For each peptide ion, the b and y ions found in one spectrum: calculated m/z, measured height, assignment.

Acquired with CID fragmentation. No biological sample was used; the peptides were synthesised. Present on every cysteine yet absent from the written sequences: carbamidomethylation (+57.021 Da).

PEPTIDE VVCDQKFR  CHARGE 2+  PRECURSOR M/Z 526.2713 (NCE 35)
x=175.1190 y=17 (y1)
x=199.1441 y=8 (b2)
x=322.1874 y=11 (y2)
x=359.1747 y=5 (b3)
x=427.2029 y=100 (y6²⁺)
x=450.2823 y=5 (y3)
x=474.2017 y=7 (b4)
x=476.7371 y=38 (y7²⁺)
x=578.3409 y=22 (y4)
x=602.2603 y=3 (b5)
x=693.3679 y=21 (y5)
x=730.3552 y=2 (b6)
x=853.3985 y=63 (y6)
x=877.4236 y=4 (b7)
x=952.4669 y=1 (y7)

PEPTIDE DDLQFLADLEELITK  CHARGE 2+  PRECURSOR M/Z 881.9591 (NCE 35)
x=344.1452 y=4 (b3)
x=361.2445 y=11 (y3)
x=423.2526 y=9 (y7²⁺)
x=472.2038 y=7 (b4)
x=474.3286 y=7 (y4)
x=480.7661 y=3 (y8²⁺)
x=516.2846 y=3 (y9²⁺)
x=603.3712 y=17 (y5)
x=619.2722 y=24 (b5)
x=646.3608 y=7 (y11²⁺)
x=710.3901 y=12 (y12²⁺)
x=732.4138 y=69 (y6)
x=766.9321 y=16 (y13²⁺)
x=803.3934 y=48 (b7)
x=824.4456 y=47 (y14²⁺)
x=845.4979 y=25 (y7)
x=918.4203 y=3 (b8)
x=960.5248 y=97 (y8)
x=1031.5619 y=100 (y9)
x=1144.6460 y=39 (y10)
x=1160.5470 y=8 (b10)
x=1289.5896 y=4 (b11)
x=1291.7144 y=36 (y11)
x=1402.6737 y=9 (b12)
x=1419.7729 y=1 (y12)
x=1515.7577 y=11 (b13)
x=1616.8054 y=8 (b14)

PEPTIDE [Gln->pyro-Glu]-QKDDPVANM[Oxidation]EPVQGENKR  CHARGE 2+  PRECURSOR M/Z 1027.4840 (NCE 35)
x=417.2568 y=3 (y3)
x=470.1881 y=5 (b4)
x=603.3209 y=7 (y5)
x=659.3145 y=1 (y11²⁺)
x=666.3093 y=6 (b6)
x=694.8330 y=5 (y12²⁺)
x=731.3795 y=6 (y6)
x=737.3464 y=4 (b7)
x=744.3672 y=1 (y13²⁺)
x=792.8936 y=100 (y14²⁺)
x=830.4479 y=1 (y7)
x=850.4070 y=18 (y15²⁺)
x=851.3893 y=2 (b8)
x=876.3807 y=1 (b16²⁺)
x=907.9205 y=3 (y16²⁺)
x=927.5007 y=33 (y8)
x=1056.5432 y=7 (y9)
x=1127.4674 y=5 (b10)
x=1203.5786 y=4 (y10)
x=1317.6216 y=7 (y11)
x=1323.5885 y=1 (b12)
x=1388.6587 y=9 (y12)
x=1451.6471 y=1 (b13)
x=1584.7799 y=3 (y14)
x=1637.7112 y=1 (b15)
x=1879.8491 y=3 (b17)

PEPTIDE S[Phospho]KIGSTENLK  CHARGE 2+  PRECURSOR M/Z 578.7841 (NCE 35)
x=260.1969 y=2 (y2)
x=296.1006 y=7 (b2)
x=374.2398 y=8 (y3)
x=409.1847 y=8 (b3)
x=431.2375 y=3 (y8²⁺)
x=466.2061 y=1 (b4)
x=495.2849 y=13 (y9²⁺)
x=503.2824 y=7 (y4)
x=553.2382 y=1 (b5)
x=604.3301 y=7 (y5)
x=691.3621 y=9 (y6)
x=748.3835 y=100 (y7)
x=783.3284 y=2 (b7)
x=861.4677 y=85 (y8)
x=897.3713 y=1 (b8)
x=1010.4554 y=3 (b9)

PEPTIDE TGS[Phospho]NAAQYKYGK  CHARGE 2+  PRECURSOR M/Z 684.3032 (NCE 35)
x=204.1343 y=14 (y2)
x=326.0748 y=10 (b3)
x=367.1976 y=100 (y3)
x=429.2294 y=6 (y7²⁺)
x=440.1177 y=2 (b4)
x=464.7480 y=5 (y8²⁺)
x=495.2926 y=82 (y4)
x=501.2080 y=3 (b9²⁺)
x=511.1548 y=9 (b5)
x=521.7695 y=79 (y9²⁺)
x=582.1920 y=2 (b6)
x=605.2686 y=86 (y10²⁺)
x=611.2504 y=2 (b11²⁺)
x=658.3559 y=98 (y5)
x=710.2505 y=11 (b7)
x=786.4145 y=53 (y6)
x=857.4516 y=67 (y7)
x=873.3138 y=10 (b8)
x=928.4887 y=24 (y8)
x=1001.4088 y=25 (b9)
x=1042.5316 y=41 (y9)
x=1164.4722 y=12 (b10)
x=1221.4937 y=9 (b11)

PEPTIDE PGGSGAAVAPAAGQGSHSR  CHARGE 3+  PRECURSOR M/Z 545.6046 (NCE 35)
x=175.1190 y=1 (y1)
x=212.1030 y=2 (b3)
x=262.1510 y=4 (y2)
x=272.1353 y=2 (y5²⁺)
x=299.1350 y=9 (b4)
x=336.1646 y=1 (y6²⁺)
x=356.1565 y=2 (b5)
x=364.6754 y=7 (y7²⁺)
x=399.2099 y=5 (y3)
x=400.1939 y=11 (y8²⁺)
x=427.1936 y=6 (b6)
x=435.7125 y=2 (y9²⁺)
x=484.2389 y=100 (y10²⁺)
x=486.2419 y=6 (y4)
x=498.2307 y=14 (b7)
x=519.7574 y=23 (y11²⁺)
x=569.2916 y=21 (y12²⁺)
x=597.2991 y=19 (b8)
x=604.8102 y=16 (y13²⁺)
x=640.3287 y=8 (y14²⁺)
x=668.3362 y=31 (b9)
x=671.3220 y=7 (y6)
x=687.3315 y=4 (b17²⁺)
x=712.3555 y=6 (y16²⁺)
x=728.3434 y=29 (y7)
x=730.8475 y=3 (b18²⁺)
x=740.8662 y=15 (y17²⁺)
x=769.3770 y=19 (y18²⁺)
x=799.3806 y=12 (y8)
x=836.4261 y=9 (b11)
x=870.4177 y=5 (y9)
x=907.4632 y=2 (b12)
x=964.4847 y=1 (b13)
x=967.4704 y=30 (y10)
x=1038.5076 y=6 (y11)

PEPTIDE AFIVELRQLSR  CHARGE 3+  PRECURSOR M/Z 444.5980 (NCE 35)
x=219.1128 y=31 (b2)
x=262.1510 y=1 (y2)
x=330.2010 y=2 (y5²⁺)
x=332.1969 y=11 (b3)
x=375.2350 y=1 (y3)
x=386.7430 y=10 (y6²⁺)
x=415.2502 y=3 (b7²⁺)
x=431.2653 y=3 (b4)
x=451.2643 y=16 (y7²⁺)
x=500.7986 y=100 (y8²⁺)
x=503.2936 y=4 (y4)
x=557.3406 y=72 (y9²⁺)
x=560.3079 y=2 (b5)
x=630.8748 y=5 (y10²⁺)

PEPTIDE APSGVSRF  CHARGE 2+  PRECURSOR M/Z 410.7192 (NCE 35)
x=166.0863 y=5 (y1)
x=169.0972 y=18 (b2)
x=254.6475 y=2 (y4²⁺)
x=256.1292 y=6 (b3)
x=313.1506 y=4 (b4)
x=322.1874 y=2 (y2)
x=326.6743 y=15 (y6²⁺)
x=328.1797 y=8 (b7²⁺)
x=375.2007 y=100 (y7²⁺)
x=508.2878 y=9 (y4)
x=565.3093 y=18 (y5)
x=652.3413 y=53 (y6)
x=655.3522 y=4 (b7)
x=749.3940 y=1 (y7)

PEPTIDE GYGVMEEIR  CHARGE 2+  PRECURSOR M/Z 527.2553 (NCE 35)
x=175.1190 y=3 (y1)
x=221.0921 y=11 (b2)
x=278.1135 y=17 (b3)
x=288.2030 y=7 (y2)
x=339.1680 y=2 (y5²⁺)
x=377.1819 y=32 (b4)
x=417.2456 y=14 (y3)
x=498.7446 y=2 (y8²⁺)
x=508.2224 y=12 (b5)
x=546.2882 y=26 (y4)
x=637.2650 y=4 (b6)
x=677.3287 y=100 (y5)
x=766.3076 y=4 (b7)
x=776.3971 y=9 (y6)
x=833.4186 y=52 (y7)
x=879.3917 y=7 (b8)